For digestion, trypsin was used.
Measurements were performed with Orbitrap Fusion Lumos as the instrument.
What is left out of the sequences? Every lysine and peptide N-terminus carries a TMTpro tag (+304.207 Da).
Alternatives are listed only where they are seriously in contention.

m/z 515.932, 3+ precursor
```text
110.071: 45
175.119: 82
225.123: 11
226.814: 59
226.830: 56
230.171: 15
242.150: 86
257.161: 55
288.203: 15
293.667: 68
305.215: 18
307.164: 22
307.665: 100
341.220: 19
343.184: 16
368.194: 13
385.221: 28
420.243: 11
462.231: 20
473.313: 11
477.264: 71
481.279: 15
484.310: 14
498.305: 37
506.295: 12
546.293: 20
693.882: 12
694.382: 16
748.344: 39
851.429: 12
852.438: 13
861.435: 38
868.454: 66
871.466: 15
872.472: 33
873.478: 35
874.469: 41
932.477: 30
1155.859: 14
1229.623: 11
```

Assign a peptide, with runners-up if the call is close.
DGHALSDEEIR, almost certain, 99%

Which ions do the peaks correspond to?
imm. H 110.07 | y1 175.12 | y2 288.20 | intact tag 305.22 | b3++ 307.67 | b4++ 343.18 | b1 420.24 | b2 477.26 | y4 546.29 | y6 748.34 | y7 861.44 | y8 932.48

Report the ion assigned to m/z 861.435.
The peak at m/z 861.435 is assigned to y7, which represents the last 7 residues (LSDEEIR), charge 1+.

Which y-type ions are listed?
y1, y2, y4, y6, y7 and y8.

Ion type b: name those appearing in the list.
b1, b2, b3 and b4.

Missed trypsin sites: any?
No, none.